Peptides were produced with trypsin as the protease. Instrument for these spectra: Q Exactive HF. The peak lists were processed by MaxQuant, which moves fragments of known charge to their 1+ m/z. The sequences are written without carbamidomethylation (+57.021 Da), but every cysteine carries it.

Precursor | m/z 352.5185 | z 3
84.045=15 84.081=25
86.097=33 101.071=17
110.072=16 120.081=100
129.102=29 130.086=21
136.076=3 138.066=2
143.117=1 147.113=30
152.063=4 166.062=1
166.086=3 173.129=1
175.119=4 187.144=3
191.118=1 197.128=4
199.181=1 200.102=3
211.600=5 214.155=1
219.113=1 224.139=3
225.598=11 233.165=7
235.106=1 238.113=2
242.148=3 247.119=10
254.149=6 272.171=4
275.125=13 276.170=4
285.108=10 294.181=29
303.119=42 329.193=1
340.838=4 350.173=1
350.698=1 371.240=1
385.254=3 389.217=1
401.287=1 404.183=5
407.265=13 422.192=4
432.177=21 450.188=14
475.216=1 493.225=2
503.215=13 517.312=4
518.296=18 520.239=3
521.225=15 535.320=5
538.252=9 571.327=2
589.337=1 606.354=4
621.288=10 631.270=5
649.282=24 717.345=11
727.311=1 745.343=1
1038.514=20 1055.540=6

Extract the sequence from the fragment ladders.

The 3+ precursor ion, m/z 352.5185, has neutral mass 1054.534 Da.

The y series goes from the C-terminus, and its starting value is water plus a proton (19.018):
y1 147.113: +128.095 = K
y2 294.181: +147.068 = F
y3 407.265: +113.084 = L/I
y4 535.320: +128.055 = Q
y5 606.354: +71.034 = A
Beyond the last y ion, up to the whole peptide (MH+): 449.19 = a stretch that the mass alone does not identify

Start at 1.007 (a proton) and follow the b series from the N-terminus:
b1 166.062: +165.055 = H with the terminal +27.99
b2 303.119: +137.057 = H
b3 450.188: +147.069 = F
b4 521.225: +71.037 = A
b5 649.282: +128.057 = Q
Gap between the last b ion and the whole peptide (MH+, less water): 388.25 = a stretch that the mass alone does not identify

Match = [Formyl]-HHFAQLFK, mass (calc.) = 1054.535 Da. Note that the steps do not separate L from I.

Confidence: 90%
Fragment assignments: y1 147.113 | y2 294.181 | y3 407.265 | y4 535.320 | y5 606.354 | b1 166.062 | b2 303.119 | b2^2 152.063 | b3 450.188 | b3^2 225.598 | b4 521.225 | b5 649.282 | y1-H2O 129.102 | y1-NH3 130.086 | y2-H2O 276.170 | y4-H2O 517.312 | y4-NH3 518.296 | y5-NH3 589.337 | b2-H2O 285.108 | b3-H2O 432.177 | b4-H2O 503.215 | b5-H2O 631.270 | b6-NH3 745.343 | a1 138.066 | a2 275.125 | a3 422.192 | a5 621.288 | p 1055.540 | internal FA-CO 191.118 | internal AQ 200.102 | internal QL-CO 214.155 | internal FA 219.113 | internal QL 242.148 | internal QLF 389.217 | immonium Q-NH3 84.045 | immonium K-NH3 84.081 | immonium L/I 86.097 | immonium Q 101.071 | immonium H 110.072 | immonium F 120.081